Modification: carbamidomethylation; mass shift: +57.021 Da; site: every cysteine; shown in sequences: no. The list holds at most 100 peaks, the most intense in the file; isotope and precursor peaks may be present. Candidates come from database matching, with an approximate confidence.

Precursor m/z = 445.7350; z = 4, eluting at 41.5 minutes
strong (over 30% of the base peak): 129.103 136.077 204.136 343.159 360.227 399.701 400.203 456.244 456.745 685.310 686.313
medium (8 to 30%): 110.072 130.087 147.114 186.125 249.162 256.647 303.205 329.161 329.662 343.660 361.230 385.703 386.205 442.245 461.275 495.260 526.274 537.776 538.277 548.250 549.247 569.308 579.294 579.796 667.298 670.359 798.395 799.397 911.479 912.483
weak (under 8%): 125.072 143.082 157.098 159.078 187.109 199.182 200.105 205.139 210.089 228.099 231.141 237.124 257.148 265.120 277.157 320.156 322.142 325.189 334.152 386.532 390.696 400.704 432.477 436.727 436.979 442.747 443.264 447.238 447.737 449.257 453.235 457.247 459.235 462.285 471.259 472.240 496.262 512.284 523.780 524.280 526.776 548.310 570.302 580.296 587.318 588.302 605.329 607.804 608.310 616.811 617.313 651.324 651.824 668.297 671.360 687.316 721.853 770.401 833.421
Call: ERFDHILYTGSTGVGK
Posterior probability: 99%
Alternatives: nothing close
Elemental formula: C79H122N22O25; Calculated monoisotopic mass: 1778.8951 Da; Precursor mass error: +8.8 ppm; Matched intensity: 78%; Organism: Homo sapiens; Precursor neutral mass: 1778.911 Da
Marked peaks: 147.114 = y1 | 204.136 = y2 | 303.205 = y3 | 360.227 = y4 | 461.275 = y5 | 231.141 = y5^2 | 548.310 = y6 | 605.329 = y7 | 548.250 = b4 | 685.310 = b5 | 343.159 = b5^2 | 798.395 = b6 | 399.701 = b6^2 | 911.479 = b7 | 456.244 = b7^2 | 537.776 = b8^2 | 588.302 = b9^2 | 616.811 = b10^2 | 129.103 = y1-H2O | 130.087 = y1-NH3 | 186.125 = y2-H2O | 187.109 = y2-NH3 | 443.264 = y5-H2O | 587.318 = y7-H2O | 667.298 = b5-H2O | 334.152 = b5-H2O^2 | 390.696 = b6-H2O^2 | 579.294 = b9-H2O^2 | 607.804 = b10-H2O^2 | 651.324 = b11-H2O^2 | 770.401 = a6 | 157.098 = internal-GV | 159.078 = internal-TG | 237.124 = internal-YT-CO | 249.162 = internal-LY-CO | 265.120 = internal-YT | 277.157 = internal-LY | 322.142 = internal-YTG | 110.072 = imm(H) | 136.077 = imm(Y) | 205.139 = y2 13C | 343.660 = b5^2 13C | 361.230 = y4 13C | 400.203 = b6^2 13C | 400.704 = b6^2 13C2 | 456.745 = b7^2 13C | 457.247 = b7^2 13C2 | 538.277 = b8^2 13C | 579.796 = b9-H2O^2 13C | 580.296 = b9-H2O^2 13C2 | 608.310 = b10-H2O^2 13C | 617.313 = b10^2 13C | 651.824 = b11-H2O^2 13C | 668.297 = b5-H2O 13C | 686.313 = b5 13C | 687.316 = b5 13C2 | 799.397 = b6 13C | 912.483 = b7 13C

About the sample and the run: Sampled organism(s): Homo sapiens. The proteins were cleaved with trypsin. Fragmentation mode: HCD.